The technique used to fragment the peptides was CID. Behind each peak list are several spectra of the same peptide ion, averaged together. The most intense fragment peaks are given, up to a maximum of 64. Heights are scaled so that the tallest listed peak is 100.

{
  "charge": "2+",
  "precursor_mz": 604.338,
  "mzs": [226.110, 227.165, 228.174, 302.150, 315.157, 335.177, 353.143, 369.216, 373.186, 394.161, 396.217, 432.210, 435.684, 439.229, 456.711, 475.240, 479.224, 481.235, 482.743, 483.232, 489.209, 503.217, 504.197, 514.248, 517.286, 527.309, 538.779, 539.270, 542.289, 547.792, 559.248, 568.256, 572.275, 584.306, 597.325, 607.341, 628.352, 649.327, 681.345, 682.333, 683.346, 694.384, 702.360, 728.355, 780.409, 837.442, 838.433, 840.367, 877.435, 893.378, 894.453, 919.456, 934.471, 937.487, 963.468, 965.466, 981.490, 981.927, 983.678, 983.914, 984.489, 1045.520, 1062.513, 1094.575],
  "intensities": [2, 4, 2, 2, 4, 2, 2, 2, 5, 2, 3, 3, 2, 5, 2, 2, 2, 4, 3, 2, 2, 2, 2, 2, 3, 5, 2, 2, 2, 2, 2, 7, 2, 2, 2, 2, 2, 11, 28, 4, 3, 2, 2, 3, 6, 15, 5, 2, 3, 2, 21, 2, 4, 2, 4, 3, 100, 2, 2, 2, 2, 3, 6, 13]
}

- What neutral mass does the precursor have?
  Multiplying (m/z − 1.00728) by 2 gives a neutral mass of 1206.661 Da.

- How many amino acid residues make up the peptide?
  11 residues.

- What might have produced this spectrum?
  * IISGGVLEYTR	firm, 99%

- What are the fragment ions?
  439.229: y3 | 568.256: y4 | 681.345: y5 | 780.409: y6 | 837.442: y7 | 894.453: y8 | 981.490: y9 | 1094.575: y10 | 547.792: y10++ | 227.165: b2 | 527.309: b6 | 877.435: y8-NH3 | 963.468: y9-H2O | 482.743: y9-NH3++ | 538.779: y10-H2O++ | 539.270: y10-NH3++ | 315.157: int ISGG | 394.161: int EYT | 838.433: y7 isotope